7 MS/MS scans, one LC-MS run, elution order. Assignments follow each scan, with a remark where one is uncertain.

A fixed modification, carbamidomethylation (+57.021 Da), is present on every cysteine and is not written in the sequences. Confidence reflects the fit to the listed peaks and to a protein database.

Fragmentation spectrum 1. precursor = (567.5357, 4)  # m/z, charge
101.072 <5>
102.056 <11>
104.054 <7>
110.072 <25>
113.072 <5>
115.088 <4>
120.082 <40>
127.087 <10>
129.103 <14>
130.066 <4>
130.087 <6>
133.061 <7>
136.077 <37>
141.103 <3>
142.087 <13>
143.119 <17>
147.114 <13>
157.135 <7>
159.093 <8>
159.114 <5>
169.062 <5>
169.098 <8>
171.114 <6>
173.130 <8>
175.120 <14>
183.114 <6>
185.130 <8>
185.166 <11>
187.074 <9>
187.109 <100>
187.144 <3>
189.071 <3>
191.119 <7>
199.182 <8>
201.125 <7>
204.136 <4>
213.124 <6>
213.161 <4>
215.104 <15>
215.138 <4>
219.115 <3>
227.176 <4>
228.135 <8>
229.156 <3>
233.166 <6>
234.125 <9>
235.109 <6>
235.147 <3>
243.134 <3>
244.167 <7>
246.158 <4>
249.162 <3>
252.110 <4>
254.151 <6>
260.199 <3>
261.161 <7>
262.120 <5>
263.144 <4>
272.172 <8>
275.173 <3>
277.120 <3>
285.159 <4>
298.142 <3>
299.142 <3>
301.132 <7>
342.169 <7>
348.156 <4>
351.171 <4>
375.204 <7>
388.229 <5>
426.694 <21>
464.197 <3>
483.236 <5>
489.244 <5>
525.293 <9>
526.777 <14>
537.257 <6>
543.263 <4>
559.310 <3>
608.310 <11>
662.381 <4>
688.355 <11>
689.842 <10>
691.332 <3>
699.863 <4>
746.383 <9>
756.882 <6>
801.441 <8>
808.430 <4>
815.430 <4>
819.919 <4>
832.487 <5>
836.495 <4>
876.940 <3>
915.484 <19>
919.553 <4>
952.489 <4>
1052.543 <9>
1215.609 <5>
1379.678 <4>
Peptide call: DVEGLNFLYYHNLYHNVR as its M+1 isotope, 99%
Monoisotopic mass: 2265.0967 Da
Cleavages seen: 13 of 17
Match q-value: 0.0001
Measured neutral mass: 2266.114 Da (M+1 peak)
Marked peaks: 102.056 immonium E, 110.072 immonium H, 120.082 immonium F, 136.077 immonium Y, 143.119 internal GL-CO, 169.062 internal EG-H2O, 171.114 internal GL, 175.120 y1, 187.074 internal EG, 187.109 a2, 215.104 b2, 228.135 internal LN, 233.166 internal FL-CO, 234.125 internal NF-CO, 252.110 internal HN, 261.161 internal FL, 262.120 internal NF, 285.159 internal GLN, 301.132 internal YH, 375.204 internal LNF, 388.229 y3, 464.197 internal YYH, 525.293 y4, 526.777 y8^2+, 608.310 y9^2+, 688.355 y5, 689.842 y10^2+, 746.383 y11^2+, 801.441 y6, 819.919 y12^2+, 876.940 y13^2+, 915.484 y7, 1052.543 y8, 1215.609 y9

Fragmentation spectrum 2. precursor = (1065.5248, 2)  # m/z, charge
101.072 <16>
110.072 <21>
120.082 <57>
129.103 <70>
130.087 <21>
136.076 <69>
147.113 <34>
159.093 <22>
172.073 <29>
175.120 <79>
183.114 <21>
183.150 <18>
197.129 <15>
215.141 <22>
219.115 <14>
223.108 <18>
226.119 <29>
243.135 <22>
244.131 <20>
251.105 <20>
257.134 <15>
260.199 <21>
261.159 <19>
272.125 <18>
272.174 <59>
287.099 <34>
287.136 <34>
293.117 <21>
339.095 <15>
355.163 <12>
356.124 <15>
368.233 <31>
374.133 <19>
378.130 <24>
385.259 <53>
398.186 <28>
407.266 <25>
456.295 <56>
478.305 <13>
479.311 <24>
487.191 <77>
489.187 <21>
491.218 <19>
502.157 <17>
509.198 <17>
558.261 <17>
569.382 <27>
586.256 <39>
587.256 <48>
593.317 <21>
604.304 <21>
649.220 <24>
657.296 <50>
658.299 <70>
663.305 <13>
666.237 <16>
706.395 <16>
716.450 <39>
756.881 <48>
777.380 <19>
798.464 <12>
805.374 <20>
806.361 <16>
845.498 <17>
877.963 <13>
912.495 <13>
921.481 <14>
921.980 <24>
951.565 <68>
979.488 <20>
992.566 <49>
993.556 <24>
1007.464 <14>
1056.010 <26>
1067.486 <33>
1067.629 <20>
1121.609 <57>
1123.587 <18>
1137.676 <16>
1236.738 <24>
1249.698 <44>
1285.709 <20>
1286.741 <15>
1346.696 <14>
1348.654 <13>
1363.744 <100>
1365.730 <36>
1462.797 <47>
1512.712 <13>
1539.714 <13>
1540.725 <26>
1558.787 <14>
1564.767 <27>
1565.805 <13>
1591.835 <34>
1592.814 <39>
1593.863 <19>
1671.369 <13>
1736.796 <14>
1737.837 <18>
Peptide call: GNDSYEVNKEFEFLAPLR as its M+2 isotope, 99%
Monoisotopic mass: 2127.0273 Da
Cleavages seen: 15 of 17
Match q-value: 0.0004
Measured neutral mass: 2129.035 Da (M+2 peak)
Marked peaks: 120.082 immonium F, 136.076 immonium Y, 172.073 b2, 175.120 y1, 287.099 b3, 356.124 b4-H2O, 368.233 y3-NH3, 374.133 b4, 385.259 y3, 456.295 y4, 569.382 y5, 649.220 b6-NH3, 666.237 b6, 716.450 y6, 845.498 y7, 877.963 y14^2+, 921.481 y15^2+, 921.980 y15^2+ isotope, 992.566 y8, 1056.010 parent-NH3^2+, 1121.609 y9, 1249.698 y10, 1363.744 y11, 1462.797 y12, 1591.835 y13

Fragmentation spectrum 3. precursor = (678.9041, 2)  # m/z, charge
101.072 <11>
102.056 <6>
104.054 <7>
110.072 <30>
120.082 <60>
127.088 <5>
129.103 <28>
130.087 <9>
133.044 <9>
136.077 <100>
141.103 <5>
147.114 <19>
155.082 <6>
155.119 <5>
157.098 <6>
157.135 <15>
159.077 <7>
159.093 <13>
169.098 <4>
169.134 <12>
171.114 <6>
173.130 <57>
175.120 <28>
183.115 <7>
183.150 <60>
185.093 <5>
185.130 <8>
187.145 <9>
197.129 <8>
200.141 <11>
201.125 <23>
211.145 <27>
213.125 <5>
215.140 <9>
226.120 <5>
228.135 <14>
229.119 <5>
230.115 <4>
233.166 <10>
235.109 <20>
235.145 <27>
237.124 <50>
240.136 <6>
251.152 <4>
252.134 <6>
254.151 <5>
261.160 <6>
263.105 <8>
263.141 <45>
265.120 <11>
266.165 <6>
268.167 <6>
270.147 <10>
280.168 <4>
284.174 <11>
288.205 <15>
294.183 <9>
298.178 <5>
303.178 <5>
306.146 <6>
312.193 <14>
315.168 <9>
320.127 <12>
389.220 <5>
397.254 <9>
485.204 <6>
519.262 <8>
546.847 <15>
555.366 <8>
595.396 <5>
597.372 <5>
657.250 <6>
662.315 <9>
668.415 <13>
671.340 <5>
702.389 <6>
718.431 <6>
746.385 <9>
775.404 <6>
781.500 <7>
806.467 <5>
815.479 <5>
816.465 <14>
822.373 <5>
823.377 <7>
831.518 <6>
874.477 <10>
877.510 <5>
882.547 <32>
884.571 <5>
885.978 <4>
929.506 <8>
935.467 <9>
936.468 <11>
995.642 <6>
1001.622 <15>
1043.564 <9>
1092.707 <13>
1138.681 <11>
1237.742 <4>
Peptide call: TYPITIASILHK, 98%
Monoisotopic mass: 1355.7813 Da
Cleavages seen: 9 of 11
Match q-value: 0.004
Measured neutral mass: 1355.794 Da
Marked peaks: 110.072 immonium H, 129.103 y1-H2O, 130.087 y1-NH3, 136.077 immonium Y, 147.114 y1, 237.124 a2, 265.120 b2, 266.165 y2-H2O, 284.174 y2, 294.183 internal PIT-H2O, 312.193 internal PIT, 397.254 y3, 546.847 y10^2+, 597.372 y5, 668.415 y6, 781.500 y7, 882.547 y8, 995.642 y9, 1237.742 y11-H2O

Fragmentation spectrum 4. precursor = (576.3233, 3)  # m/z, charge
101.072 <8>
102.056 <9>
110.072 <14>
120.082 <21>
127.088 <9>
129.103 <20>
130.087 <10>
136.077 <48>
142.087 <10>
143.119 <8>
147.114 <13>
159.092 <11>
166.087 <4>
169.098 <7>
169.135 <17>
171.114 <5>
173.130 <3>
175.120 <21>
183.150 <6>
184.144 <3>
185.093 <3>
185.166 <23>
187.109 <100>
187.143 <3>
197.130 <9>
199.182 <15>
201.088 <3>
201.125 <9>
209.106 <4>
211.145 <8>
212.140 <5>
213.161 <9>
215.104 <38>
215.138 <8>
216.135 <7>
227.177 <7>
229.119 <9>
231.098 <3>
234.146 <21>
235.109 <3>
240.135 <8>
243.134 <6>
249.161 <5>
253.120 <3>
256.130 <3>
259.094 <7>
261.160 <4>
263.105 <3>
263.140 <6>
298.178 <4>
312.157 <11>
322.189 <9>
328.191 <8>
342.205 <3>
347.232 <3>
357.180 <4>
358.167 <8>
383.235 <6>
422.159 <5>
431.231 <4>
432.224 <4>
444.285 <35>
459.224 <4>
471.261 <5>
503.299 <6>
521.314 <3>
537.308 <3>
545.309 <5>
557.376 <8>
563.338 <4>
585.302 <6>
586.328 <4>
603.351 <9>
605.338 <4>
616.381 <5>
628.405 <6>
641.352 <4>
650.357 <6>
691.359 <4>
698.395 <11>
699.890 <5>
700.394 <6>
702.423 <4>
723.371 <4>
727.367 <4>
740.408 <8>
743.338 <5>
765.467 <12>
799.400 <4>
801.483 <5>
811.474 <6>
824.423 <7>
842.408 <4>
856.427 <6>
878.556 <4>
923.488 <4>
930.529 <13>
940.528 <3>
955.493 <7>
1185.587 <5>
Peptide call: DVLVEEYIHAIPLSK as its M+1 isotope, 99%
Monoisotopic mass: 1724.9349 Da
Cleavages seen: 12 of 14
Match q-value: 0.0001
Measured neutral mass: 1725.948 Da (M+1 peak)
Marked peaks: 102.056 immonium E, 110.072 immonium H, 129.103 y1-H2O, 130.087 y1-NH3, 136.077 immonium Y, 147.114 y1, 173.130 internal LS-CO, 183.150 internal IP-CO, 185.166 internal VL-CO, 187.109 a2, 201.125 internal LS, 209.106 internal HA, 211.145 internal IP, 213.161 internal VL, 215.104 b2, 216.135 y2-H2O, 229.119 internal VE, 231.098 internal EE-CO, 234.146 y2, 259.094 internal EE, 298.178 internal PLS, 322.189 internal IHA, 328.191 b3, 342.205 internal LVE, 347.232 y3, 358.167 internal VEE, 383.235 y7^2+, 422.159 internal EEY, 444.285 y4, 521.314 y9^2+, 557.376 y5, 585.302 b10^2+, 628.405 y6, 641.352 y11-H2O^2+, 650.357 y11^2+, 699.890 y12^2+, 700.394 y12^2+ isotope, 765.467 y7, 878.556 y8

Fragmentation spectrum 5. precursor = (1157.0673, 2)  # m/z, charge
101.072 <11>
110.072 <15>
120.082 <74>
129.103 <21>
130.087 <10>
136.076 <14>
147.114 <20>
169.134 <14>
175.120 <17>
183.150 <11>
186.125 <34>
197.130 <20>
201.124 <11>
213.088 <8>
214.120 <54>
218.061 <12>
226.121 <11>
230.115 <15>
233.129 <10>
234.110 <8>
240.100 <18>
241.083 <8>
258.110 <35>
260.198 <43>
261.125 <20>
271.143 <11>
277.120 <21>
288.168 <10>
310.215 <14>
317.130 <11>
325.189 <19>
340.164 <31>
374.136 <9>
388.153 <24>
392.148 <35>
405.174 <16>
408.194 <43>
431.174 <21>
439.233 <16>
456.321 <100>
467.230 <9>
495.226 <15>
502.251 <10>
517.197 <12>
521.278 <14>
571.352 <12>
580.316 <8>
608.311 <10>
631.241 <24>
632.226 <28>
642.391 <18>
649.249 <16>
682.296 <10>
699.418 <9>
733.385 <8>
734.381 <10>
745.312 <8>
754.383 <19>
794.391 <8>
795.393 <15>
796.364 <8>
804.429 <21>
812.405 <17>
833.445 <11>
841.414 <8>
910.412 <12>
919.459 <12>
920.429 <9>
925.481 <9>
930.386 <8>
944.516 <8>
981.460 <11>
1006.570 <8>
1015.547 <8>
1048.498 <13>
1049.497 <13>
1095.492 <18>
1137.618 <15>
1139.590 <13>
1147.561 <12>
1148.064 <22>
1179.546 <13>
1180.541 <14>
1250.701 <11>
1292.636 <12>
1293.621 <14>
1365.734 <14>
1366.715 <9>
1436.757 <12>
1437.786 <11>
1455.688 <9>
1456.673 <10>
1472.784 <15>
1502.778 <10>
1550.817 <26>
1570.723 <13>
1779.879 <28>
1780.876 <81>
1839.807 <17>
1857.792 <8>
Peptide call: QEFEDINADIMNHIADPVLK as its M+1 isotope, 60%; QEFEDIN[+0.9840]ADIMNHIADPVLK, 25%
Measured neutral mass: 2312.120 Da (M+1 peak)
Marked peaks for the leading candidate: 101.072 a1, 110.072 immonium H, 120.082 immonium F, 129.103 y1-H2O, 130.087 y1-NH3, 147.114 y1, 230.115 a2, 240.100 b2-H2O, 241.083 b2-NH3, 258.110 b2, 260.198 y2, 310.215 internal PVL, 374.136 internal FED-H2O, 388.153 b3-NH3, 392.148 internal FED, 405.174 b3, 456.321 y4, 517.197 b4-NH3, 571.352 y5, 631.241 b5-H2O, 632.226 b5-NH3, 642.391 y6, 649.249 b5, 745.312 b6-NH3, 930.386 b8-NH3, 1006.570 y9, 1137.618 y10, 1147.561 parent-H2O^2+, 1148.064 parent-NH3^2+, 1250.701 y11, 1365.734 y12, 1436.757 y13, 1550.817 y14, 1839.807 b16-NH3

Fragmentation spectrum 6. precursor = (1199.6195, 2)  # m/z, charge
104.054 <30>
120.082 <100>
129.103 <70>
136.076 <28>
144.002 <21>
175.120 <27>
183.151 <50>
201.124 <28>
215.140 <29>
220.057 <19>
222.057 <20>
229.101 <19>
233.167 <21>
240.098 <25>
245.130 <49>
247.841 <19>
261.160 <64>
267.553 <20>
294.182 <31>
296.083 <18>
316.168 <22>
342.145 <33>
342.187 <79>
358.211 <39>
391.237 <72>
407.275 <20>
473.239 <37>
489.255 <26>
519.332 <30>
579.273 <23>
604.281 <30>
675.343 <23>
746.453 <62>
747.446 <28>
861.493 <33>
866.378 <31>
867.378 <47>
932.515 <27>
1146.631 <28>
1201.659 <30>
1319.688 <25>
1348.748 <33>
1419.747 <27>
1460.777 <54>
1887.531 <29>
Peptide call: MPIFDFDLANSLTAN[+0.9840]GGIKPFK as its M+1 isotope, 90%
Monoisotopic mass: 2396.2086 Da
Cleavages seen: 12 of 21
Measured neutral mass: 2397.224 Da (M+1 peak)
Marked peaks: 104.054 immonium M, 120.082 immonium F, 129.103 y1-H2O, 229.101 b2, 294.182 y2, 342.187 b3, 358.211 internal PIF, 391.237 y3, 473.239 internal PIFD, 489.255 b4, 519.332 y4, 604.281 b5, 746.453 y7, 861.493 y8, 866.378 b7, 867.378 b7 isotope, 932.515 y9, 1146.631 y11

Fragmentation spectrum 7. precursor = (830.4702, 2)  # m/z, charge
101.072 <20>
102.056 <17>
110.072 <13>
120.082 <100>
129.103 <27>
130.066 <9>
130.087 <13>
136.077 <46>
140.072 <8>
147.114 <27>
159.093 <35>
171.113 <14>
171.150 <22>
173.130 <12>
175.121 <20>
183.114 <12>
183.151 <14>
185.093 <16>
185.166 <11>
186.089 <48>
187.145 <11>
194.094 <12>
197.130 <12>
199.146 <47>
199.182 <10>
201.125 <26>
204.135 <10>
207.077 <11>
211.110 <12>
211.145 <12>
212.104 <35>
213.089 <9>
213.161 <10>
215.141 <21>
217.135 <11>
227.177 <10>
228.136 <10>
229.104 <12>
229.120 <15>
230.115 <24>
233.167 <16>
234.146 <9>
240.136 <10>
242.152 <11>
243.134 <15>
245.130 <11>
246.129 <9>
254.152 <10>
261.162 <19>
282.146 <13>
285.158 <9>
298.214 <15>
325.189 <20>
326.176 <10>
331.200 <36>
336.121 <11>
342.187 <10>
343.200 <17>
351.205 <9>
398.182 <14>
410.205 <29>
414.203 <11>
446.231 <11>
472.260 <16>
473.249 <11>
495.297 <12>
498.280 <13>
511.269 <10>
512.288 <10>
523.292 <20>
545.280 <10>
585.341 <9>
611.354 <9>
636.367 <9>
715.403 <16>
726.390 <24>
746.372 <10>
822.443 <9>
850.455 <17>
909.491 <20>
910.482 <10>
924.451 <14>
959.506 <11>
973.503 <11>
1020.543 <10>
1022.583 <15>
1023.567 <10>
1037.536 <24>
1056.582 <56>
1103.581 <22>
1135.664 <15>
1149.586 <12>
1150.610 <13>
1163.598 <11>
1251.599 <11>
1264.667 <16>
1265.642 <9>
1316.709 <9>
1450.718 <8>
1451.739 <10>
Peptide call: QTIFLPMIGLVDPSK as its M+1 isotope, 99%
Monoisotopic mass: 1657.9113 Da
Cleavages seen: 9 of 14
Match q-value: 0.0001
Measured neutral mass: 1658.926 Da (M+1 peak)
Marked peaks: 101.072 a1, 120.082 immonium F, 129.103 y1-H2O, 130.087 y1-NH3, 147.114 y1, 212.104 b2-H2O, 213.089 b2-NH3, 230.115 b2, 234.146 y2, 325.189 b3-H2O, 326.176 b3-NH3, 331.200 y3, 342.187 internal LPM, 343.200 b3, 446.231 y4, 472.260 b4-H2O, 585.341 y11^2+, 715.403 y7, 1056.582 y10

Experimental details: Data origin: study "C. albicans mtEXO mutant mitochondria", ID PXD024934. Organism(s): Candida albicans. Isolated mitochondria; filter-aided sample preparation with trypsin digestion on 30 kDa spin filters; LC-MS/MS on an LTQ Orbitrap Elite. The sample: material: isolated mitochondria; extract: FASP trypsin digest. The protease here was trypsin. Fragmentation: HCD; instrument: LTQ Orbitrap Elite.